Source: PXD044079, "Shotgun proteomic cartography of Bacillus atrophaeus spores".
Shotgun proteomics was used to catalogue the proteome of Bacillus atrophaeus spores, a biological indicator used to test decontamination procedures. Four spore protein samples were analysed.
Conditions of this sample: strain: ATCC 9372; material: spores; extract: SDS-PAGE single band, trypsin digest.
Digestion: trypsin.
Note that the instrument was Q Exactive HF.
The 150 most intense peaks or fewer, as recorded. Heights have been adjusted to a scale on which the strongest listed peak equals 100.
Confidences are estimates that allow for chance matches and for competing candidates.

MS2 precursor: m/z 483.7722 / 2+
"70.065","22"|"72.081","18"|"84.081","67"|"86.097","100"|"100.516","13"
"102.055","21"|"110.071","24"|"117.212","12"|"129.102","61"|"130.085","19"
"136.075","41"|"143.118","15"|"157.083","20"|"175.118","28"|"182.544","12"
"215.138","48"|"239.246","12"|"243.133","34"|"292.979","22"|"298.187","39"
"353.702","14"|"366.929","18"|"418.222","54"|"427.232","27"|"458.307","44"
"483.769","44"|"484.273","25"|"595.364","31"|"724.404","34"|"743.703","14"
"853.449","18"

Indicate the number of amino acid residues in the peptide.
8 amino acid residues.

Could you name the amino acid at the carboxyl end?
Residue: arginine (R).

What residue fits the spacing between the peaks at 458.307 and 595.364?
Gap 137.057: histidine (H), residue mass 137.059.

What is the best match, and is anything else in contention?
LEEHGLLR - 0.99

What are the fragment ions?
86.10 -> L/I immonium; 102.06 -> E immonium; 110.07 -> H immonium; 175.12 -> y(1); 215.14 -> a(2); 243.13 -> b(2); 298.19 -> y(5)(2+); 353.70 -> y(6)-H2O(2+); 418.22 -> y(7)-H2O(2+); 427.23 -> y(7)(2+); 458.31 -> y(4); 483.77 -> prec(2+); 484.27 -> prec(2+) iso1; 595.36 -> y(5); 724.40 -> y(6); 853.45 -> y(7)

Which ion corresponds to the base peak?
The signal at m/z 86.097 corresponds to L/I immonium, namely the immonium ion of leucine or isoleucine.

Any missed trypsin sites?
No missed sites.

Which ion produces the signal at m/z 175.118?
At m/z 175.118: y(1), corresponding to the last residue (R), charge 1+.

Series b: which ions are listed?
b2.